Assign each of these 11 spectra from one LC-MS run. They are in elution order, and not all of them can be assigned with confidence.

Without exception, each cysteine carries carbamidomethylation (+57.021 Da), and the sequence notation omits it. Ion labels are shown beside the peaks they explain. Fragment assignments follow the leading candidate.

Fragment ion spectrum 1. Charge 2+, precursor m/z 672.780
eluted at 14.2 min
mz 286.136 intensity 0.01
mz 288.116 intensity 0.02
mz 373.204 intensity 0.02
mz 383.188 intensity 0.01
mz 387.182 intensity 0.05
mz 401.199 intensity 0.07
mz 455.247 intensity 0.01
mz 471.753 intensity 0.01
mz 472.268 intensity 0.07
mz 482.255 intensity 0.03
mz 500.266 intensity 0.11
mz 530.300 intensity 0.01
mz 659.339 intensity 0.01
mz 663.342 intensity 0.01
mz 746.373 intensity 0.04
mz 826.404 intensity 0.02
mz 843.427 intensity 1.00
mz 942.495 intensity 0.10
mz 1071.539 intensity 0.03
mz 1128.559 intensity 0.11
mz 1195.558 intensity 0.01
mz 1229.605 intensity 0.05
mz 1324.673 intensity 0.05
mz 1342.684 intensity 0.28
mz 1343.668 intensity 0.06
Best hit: WHDEGMDAEVR
Chance of being right: 60%
Other contenders: another sequence or form, 40%

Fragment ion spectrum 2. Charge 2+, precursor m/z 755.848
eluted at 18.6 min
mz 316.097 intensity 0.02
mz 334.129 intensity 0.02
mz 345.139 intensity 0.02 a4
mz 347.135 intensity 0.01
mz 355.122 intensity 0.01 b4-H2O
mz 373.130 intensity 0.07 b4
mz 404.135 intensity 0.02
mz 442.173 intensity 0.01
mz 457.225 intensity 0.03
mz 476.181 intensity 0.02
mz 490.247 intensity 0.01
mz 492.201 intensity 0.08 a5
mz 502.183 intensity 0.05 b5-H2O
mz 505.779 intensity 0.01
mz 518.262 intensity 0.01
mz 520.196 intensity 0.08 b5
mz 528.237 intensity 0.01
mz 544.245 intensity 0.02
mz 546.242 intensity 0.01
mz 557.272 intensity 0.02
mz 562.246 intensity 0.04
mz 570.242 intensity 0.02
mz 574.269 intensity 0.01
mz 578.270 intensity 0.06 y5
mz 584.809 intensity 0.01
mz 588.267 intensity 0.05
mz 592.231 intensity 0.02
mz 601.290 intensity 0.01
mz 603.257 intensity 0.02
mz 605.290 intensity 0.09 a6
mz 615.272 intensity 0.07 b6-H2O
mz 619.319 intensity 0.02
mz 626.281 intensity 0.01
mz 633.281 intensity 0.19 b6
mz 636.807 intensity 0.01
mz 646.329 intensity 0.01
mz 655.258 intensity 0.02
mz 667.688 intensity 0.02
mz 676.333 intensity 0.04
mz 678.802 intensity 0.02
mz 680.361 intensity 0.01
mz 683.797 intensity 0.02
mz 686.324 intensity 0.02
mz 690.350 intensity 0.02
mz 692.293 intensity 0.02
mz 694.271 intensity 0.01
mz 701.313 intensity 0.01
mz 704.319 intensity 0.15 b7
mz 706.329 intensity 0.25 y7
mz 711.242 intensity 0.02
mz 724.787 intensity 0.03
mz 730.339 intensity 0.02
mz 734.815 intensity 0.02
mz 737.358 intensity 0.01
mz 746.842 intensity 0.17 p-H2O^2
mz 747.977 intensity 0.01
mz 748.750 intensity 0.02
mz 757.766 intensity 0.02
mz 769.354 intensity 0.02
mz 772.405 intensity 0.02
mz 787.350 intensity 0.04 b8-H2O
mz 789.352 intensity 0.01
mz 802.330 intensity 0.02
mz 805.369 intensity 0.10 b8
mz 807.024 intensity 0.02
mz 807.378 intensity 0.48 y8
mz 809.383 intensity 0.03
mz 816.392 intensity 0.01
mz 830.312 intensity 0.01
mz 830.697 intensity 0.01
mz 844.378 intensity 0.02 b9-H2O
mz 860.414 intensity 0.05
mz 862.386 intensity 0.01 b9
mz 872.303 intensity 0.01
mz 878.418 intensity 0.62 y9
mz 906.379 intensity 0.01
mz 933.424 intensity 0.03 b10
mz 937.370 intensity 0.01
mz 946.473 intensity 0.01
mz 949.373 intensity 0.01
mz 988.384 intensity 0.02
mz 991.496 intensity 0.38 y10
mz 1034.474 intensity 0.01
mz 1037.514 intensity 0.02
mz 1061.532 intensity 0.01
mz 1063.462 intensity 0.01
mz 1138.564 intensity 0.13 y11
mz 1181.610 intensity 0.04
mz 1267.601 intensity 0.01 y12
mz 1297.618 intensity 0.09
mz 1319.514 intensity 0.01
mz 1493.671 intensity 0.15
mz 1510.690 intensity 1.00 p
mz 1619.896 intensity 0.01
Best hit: ADGEFLATGAESNTK
Chance of being right: 99%
PTMs: none; Chemical formula: C63H99N17O26; Calculated monoisotopic mass: 1509.6947 Da; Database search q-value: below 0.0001; Protein match: DUF866 domain-containing protein (PDIGIT_LOCUS1427, A0A9W4U377); Position in protein: 113-127

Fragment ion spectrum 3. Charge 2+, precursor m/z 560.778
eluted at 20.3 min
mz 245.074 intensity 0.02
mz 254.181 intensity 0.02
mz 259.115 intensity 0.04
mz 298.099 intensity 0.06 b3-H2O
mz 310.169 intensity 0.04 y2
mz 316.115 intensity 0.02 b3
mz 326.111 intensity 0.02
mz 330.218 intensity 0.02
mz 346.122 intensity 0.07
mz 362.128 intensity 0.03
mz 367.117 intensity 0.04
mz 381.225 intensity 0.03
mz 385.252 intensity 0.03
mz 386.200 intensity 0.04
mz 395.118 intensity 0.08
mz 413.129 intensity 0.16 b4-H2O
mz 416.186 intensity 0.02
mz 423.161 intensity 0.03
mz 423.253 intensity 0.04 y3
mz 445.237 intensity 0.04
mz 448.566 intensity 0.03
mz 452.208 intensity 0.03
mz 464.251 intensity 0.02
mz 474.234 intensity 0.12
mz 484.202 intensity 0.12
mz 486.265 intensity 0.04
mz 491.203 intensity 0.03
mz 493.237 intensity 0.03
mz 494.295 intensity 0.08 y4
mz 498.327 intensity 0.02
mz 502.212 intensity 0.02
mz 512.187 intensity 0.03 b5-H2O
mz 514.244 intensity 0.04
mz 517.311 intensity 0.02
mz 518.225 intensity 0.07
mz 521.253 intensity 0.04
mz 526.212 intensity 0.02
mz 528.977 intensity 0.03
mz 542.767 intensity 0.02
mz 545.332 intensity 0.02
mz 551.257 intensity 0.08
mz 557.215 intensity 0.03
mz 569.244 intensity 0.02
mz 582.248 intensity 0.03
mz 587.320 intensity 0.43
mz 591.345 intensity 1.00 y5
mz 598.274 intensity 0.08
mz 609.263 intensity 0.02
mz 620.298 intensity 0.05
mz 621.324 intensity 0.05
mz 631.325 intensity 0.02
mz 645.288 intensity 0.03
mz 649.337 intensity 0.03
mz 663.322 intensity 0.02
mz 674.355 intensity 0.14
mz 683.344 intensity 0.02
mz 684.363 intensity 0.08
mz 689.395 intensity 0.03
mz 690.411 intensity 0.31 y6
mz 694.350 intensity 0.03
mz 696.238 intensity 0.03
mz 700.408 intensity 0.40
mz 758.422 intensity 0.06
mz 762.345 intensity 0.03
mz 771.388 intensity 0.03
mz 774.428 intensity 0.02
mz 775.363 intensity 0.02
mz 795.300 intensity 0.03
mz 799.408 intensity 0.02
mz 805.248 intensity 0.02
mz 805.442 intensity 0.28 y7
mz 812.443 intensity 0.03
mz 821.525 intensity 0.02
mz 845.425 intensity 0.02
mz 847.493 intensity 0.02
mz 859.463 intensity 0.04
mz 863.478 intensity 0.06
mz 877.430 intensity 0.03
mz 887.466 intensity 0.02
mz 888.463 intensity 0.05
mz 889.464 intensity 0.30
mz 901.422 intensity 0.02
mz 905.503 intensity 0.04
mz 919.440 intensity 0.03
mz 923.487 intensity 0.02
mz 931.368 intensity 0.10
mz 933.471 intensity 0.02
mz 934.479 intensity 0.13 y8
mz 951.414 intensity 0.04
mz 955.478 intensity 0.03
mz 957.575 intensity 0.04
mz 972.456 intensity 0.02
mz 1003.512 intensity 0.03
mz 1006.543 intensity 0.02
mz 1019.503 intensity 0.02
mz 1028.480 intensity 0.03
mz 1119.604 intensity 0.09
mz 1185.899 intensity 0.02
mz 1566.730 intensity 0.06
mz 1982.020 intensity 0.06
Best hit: EGEDVPAIYK
Chance of being right: 99%
PTMs: none; Chemical formula: C50H77N11O18; Calculated monoisotopic mass: 1119.5448 Da; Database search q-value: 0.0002; Protein match: Carnitine O-acetyltransferase, mitochondrial (PDIGIT_LOCUS4247, A0A9W4U855); Position in protein: 544-553

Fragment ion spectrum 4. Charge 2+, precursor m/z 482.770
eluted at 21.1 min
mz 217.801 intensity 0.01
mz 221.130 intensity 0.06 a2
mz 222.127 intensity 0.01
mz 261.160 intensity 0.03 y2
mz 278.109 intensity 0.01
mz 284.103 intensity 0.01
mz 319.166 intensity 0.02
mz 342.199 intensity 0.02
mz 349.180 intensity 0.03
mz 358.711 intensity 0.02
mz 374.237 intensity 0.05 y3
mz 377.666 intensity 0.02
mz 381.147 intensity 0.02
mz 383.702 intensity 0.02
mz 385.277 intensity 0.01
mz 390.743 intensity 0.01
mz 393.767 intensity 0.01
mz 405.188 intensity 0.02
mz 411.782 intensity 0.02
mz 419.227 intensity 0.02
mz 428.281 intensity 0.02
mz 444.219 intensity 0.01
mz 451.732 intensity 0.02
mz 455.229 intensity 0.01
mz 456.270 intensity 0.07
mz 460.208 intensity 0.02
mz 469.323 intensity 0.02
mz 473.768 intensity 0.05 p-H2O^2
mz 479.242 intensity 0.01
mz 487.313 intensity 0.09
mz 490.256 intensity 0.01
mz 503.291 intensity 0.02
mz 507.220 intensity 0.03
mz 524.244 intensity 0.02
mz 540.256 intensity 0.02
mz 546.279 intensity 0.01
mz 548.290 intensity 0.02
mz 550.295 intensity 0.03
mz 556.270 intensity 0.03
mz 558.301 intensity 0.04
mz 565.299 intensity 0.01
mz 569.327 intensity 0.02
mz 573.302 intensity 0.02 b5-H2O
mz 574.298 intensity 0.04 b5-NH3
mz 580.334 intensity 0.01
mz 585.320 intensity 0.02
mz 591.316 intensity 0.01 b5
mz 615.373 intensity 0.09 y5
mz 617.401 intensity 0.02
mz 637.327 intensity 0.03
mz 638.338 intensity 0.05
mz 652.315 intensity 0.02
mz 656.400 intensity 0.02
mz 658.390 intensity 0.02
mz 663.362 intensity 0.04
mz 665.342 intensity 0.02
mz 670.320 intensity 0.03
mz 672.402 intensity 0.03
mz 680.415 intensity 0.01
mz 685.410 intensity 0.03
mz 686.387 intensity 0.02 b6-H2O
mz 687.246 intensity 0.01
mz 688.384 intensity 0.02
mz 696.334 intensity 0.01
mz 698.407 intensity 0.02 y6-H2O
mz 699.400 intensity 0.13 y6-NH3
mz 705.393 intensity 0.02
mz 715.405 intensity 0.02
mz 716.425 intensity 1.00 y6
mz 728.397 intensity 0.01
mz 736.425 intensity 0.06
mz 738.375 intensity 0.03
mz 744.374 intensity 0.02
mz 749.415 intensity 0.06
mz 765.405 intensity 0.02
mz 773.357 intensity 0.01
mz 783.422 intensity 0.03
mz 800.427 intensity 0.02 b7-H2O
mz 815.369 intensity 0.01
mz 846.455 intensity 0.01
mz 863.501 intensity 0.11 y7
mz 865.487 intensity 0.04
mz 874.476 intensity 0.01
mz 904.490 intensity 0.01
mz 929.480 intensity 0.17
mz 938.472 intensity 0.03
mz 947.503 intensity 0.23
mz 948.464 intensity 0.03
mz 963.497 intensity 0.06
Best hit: TFTQILNK
Chance of being right: 95%
PTMs: none; Chemical formula: C44H73N11O13; Calculated monoisotopic mass: 963.5389 Da; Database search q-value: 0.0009; Protein match: Rho-GAP domain-containing protein (PDIGIT_LOCUS14050, A0A9W4XU89); Position in protein: 555-562

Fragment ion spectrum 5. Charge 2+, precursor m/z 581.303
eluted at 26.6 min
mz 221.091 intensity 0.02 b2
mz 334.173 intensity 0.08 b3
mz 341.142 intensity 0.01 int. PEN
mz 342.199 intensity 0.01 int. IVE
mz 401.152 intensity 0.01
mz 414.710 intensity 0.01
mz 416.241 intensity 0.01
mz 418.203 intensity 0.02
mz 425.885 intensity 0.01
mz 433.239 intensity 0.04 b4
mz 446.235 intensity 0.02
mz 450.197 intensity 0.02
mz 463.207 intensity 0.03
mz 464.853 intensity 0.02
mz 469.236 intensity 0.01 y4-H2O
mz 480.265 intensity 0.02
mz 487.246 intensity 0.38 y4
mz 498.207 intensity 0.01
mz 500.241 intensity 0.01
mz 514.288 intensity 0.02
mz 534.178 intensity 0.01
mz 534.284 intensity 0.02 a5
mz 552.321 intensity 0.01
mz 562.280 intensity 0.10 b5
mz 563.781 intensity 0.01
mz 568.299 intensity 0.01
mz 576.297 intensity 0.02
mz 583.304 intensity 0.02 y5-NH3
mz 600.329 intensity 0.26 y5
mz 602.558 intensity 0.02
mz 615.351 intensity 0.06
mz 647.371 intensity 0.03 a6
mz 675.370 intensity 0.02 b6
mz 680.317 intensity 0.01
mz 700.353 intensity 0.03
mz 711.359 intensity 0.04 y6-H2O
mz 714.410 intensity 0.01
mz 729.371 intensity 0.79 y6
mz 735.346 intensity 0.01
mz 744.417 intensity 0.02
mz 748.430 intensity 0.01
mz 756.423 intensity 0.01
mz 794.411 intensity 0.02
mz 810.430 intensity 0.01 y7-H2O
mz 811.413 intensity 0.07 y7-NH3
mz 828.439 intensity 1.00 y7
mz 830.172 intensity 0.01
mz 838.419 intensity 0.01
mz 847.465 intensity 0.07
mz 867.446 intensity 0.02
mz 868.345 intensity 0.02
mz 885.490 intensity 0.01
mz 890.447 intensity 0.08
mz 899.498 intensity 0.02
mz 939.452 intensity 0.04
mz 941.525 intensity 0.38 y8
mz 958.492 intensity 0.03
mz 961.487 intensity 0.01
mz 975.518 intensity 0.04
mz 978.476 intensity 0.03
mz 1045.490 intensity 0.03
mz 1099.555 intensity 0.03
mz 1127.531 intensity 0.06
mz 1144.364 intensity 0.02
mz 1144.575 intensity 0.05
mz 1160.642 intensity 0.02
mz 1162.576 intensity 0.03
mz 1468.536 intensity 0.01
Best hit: GYIVELPENK
Chance of being right: 99%
PTMs: none; Chemical formula: C53H84N12O17; Calculated monoisotopic mass: 1160.6077 Da; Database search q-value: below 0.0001; Protein match: Carboxypeptidase (PDIGIT_LOCUS3451, A0A9W4XJ54); Position in protein: 157-166

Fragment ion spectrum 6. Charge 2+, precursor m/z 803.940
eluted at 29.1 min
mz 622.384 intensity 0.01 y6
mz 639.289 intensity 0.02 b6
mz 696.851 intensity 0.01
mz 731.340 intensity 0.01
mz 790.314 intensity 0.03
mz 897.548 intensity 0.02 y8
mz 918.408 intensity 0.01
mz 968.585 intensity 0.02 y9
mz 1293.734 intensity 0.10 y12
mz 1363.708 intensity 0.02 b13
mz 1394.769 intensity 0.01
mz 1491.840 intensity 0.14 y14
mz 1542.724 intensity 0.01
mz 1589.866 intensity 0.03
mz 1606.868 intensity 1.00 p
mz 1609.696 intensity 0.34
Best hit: DPTPDLAFKPAPIPK
Chance of being right: 90%
PTMs: none; Chemical formula: C76H119N17O21; Calculated monoisotopic mass: 1605.8766 Da; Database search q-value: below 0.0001; Protein match: Uncharacterized protein (PDIGIT_LOCUS6694, A0A9W4UCF4); Position in protein: 91-105

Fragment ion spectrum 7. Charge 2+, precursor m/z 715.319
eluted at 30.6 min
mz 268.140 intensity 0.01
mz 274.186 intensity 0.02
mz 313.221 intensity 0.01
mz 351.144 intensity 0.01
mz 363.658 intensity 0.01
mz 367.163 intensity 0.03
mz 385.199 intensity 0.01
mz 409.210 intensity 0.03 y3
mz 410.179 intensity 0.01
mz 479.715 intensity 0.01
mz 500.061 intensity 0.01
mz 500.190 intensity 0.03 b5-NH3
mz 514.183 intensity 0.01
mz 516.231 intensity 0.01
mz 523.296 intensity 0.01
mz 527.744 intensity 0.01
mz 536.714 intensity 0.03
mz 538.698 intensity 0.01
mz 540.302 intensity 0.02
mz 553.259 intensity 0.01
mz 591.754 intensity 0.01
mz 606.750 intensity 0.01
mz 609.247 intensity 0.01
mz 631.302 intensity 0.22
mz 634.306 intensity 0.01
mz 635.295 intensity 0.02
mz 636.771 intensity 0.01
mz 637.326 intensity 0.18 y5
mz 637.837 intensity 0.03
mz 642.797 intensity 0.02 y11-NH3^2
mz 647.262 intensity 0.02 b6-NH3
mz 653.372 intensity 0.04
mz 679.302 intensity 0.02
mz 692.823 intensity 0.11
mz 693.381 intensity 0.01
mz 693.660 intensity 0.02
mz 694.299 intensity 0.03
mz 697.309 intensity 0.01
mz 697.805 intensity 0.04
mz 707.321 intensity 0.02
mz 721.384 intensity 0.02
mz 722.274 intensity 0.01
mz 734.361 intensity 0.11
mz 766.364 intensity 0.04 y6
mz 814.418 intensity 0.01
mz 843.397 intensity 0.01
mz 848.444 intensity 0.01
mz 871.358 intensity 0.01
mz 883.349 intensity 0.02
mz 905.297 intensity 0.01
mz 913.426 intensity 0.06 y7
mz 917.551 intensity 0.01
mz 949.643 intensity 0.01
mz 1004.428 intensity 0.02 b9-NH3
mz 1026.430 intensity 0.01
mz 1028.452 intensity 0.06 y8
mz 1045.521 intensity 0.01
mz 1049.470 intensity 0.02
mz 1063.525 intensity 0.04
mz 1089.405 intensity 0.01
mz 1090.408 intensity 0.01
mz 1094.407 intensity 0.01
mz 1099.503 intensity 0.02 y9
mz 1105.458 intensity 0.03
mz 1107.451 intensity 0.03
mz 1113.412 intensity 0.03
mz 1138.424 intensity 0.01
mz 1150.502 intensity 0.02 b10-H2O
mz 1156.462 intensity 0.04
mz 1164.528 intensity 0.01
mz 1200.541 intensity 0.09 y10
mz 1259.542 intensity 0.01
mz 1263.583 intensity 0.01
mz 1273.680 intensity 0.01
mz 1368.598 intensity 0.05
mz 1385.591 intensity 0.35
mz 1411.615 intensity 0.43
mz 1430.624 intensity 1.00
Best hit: QTTADFEIDFDK
Chance of being right: 99%
PTMs: none; Chemical formula: C63H92N14O24; Calculated monoisotopic mass: 1428.6409 Da; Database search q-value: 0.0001; Protein match: Leukotriene A(4) hydrolase (PDIGIT_LOCUS10203, A0A9W4UJG7); Position in protein: 132-143

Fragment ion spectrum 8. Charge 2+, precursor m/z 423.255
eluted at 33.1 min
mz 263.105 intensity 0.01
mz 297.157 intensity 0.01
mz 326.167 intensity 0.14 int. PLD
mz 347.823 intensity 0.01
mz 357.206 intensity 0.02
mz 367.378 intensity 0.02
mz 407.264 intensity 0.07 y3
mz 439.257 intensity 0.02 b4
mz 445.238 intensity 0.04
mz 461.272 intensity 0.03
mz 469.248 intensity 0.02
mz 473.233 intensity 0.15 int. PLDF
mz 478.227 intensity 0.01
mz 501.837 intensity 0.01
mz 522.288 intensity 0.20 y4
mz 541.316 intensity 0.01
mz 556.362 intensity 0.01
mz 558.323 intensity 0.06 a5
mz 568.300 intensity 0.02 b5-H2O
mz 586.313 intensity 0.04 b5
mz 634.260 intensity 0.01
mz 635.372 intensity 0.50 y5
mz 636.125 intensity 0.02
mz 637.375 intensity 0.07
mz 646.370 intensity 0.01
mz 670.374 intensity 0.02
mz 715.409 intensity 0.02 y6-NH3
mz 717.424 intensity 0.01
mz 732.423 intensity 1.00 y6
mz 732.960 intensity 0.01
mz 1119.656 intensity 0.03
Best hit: IPLDFLK
Chance of being right: 99%
PTMs: none; Chemical formula: C42H68N8O10; Calculated monoisotopic mass: 844.5058 Da; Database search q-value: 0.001; Protein match: Uncharacterized protein (PDIGIT_LOCUS7292, A0A9W4XQX5); Position in protein: 298-304

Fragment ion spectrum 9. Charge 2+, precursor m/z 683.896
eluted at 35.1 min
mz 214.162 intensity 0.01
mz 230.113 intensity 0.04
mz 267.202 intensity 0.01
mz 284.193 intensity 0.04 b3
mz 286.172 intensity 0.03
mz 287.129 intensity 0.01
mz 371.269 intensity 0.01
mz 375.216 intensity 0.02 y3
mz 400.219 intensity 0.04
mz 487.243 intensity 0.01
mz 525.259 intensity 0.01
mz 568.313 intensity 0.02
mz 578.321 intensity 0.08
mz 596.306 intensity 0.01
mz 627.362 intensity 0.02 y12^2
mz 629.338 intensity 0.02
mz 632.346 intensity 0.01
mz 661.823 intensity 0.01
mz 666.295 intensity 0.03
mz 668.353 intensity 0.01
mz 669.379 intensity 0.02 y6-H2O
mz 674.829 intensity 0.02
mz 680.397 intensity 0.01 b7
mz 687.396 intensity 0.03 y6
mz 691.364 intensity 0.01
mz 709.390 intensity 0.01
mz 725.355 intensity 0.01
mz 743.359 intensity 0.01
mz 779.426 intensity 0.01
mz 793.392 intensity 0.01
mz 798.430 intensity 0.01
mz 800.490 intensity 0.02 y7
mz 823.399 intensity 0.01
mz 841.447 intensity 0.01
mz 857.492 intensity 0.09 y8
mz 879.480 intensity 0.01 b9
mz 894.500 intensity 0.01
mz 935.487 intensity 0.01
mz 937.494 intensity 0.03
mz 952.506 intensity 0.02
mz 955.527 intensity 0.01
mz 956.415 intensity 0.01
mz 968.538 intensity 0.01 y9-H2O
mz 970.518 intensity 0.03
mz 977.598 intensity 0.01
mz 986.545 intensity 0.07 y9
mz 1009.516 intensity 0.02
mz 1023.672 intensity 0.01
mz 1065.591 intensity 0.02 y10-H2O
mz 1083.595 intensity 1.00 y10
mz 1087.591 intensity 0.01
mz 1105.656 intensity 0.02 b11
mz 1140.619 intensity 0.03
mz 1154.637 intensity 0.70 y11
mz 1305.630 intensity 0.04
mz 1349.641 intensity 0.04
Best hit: LVAPEGLQALIDK
Chance of being right: 99%
PTMs: none; Chemical formula: C62H107N15O19; Calculated monoisotopic mass: 1365.7868 Da; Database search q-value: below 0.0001; Protein match: Phosphoacetylglucosamine mutase (PDIGIT_LOCUS13418, A0A9W4UTV1); Position in protein: 499-511

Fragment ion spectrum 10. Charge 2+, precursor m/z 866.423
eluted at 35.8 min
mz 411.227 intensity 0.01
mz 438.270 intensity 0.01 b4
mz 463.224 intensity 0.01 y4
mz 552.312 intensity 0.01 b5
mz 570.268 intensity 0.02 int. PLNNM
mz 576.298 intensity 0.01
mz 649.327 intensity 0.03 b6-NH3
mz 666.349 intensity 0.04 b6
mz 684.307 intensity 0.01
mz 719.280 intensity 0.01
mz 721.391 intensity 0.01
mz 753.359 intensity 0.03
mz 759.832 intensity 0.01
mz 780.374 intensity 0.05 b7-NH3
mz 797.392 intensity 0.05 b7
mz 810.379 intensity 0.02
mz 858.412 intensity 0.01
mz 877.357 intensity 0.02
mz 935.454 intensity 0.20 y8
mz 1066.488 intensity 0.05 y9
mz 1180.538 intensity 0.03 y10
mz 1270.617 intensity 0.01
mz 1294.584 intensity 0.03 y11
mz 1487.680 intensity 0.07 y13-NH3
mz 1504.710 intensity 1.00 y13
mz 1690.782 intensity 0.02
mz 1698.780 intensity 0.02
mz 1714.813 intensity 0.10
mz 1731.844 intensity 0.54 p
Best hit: LNPLNNMPFDLSNSR
Chance of being right: 90%
PTMs: none; Chemical formula: C74H118N22O24S; Calculated monoisotopic mass: 1730.8410 Da; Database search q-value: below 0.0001; Protein match: Holocytochrome c-type synthase (PDIGIT_LOCUS13563, A0A9W4XYT1); Position in protein: 86-100

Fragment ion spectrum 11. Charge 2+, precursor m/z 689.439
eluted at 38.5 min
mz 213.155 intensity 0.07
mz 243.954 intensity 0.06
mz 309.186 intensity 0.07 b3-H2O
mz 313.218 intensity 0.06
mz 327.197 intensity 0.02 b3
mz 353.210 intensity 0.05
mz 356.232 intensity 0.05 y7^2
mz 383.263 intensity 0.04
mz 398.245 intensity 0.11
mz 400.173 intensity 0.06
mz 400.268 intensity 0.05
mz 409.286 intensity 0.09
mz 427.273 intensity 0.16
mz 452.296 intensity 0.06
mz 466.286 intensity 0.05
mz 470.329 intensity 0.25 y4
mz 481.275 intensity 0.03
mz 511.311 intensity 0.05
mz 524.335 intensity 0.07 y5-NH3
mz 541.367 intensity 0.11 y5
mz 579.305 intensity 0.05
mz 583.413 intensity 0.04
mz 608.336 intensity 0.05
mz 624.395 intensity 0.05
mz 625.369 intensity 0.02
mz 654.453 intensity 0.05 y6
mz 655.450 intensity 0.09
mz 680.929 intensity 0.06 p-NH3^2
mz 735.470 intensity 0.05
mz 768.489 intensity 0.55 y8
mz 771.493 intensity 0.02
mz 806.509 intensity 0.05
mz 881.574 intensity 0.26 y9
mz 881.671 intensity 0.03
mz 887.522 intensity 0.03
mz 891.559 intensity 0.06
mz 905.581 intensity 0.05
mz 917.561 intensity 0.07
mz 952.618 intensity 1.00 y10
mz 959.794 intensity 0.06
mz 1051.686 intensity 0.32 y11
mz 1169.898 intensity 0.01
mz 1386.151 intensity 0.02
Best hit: VNIVALGGLAPLIK
Chance of being right: 99%
PTMs: none; Chemical formula: C65H116N16O16; Calculated monoisotopic mass: 1376.8755 Da; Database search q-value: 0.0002; Protein match: Vacuolar protein 8 (PDIGIT_LOCUS14429, A0A9W4US99); Position in protein: 128-141

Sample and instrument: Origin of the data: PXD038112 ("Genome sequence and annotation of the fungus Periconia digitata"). Species: Periconia digitata. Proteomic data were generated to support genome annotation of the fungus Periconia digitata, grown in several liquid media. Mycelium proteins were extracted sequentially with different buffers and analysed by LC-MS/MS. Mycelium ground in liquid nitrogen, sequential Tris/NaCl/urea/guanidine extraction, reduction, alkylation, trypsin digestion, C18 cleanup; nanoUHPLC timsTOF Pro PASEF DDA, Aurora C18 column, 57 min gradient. Sample conditions: strain: Y3 (CNCM I-4278); material: mycelium. Digestion was done with trypsin. Spectra from timsTOF Pro.